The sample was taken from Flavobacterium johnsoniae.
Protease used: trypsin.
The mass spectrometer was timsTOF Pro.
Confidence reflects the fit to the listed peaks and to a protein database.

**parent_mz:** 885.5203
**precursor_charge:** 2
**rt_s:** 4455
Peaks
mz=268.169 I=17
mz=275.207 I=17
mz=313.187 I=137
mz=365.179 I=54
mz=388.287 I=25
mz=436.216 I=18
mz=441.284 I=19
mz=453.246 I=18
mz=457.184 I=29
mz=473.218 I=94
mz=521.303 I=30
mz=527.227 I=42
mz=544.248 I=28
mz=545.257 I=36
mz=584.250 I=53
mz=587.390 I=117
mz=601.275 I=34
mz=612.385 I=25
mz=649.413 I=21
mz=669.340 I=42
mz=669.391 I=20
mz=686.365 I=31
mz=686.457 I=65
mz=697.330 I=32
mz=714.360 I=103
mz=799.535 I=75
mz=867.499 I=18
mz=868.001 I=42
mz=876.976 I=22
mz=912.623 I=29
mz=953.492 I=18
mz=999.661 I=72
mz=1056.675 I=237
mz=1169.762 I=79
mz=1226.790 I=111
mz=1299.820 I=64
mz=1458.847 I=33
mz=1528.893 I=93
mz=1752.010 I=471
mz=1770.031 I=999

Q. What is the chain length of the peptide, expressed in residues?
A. 18 residues.

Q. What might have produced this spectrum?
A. QLAC[+57.0215]AGIGSLLVGAALKK 0.99

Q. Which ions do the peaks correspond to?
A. 275.207 is y2; 313.187 is b3; 388.287 is y3; 473.218 is b4; 527.227 is b5-NH3; 544.248 is b5; 584.250 is b6-NH3; 587.390 is y6; 601.275 is b6; 649.413 is y14^2; 686.365 is a7; 686.457 is y7; 697.330 is b7-NH3; 714.360 is b7; 799.535 is y8; 912.623 is y9; 953.492 is b10-H2O; 999.661 is y10; 1056.675 is y11; 1169.762 is y12; 1226.790 is y13; 1528.893 is y16; 1770.031 is precursor

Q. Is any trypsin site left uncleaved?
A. The number of missed sites is 1: after K17.

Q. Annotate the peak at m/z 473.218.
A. It is b4 at m/z 473.218: the first 4 residues (QLAC), charge 1+.

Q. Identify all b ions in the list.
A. b3, b4, b5, b6 and b7.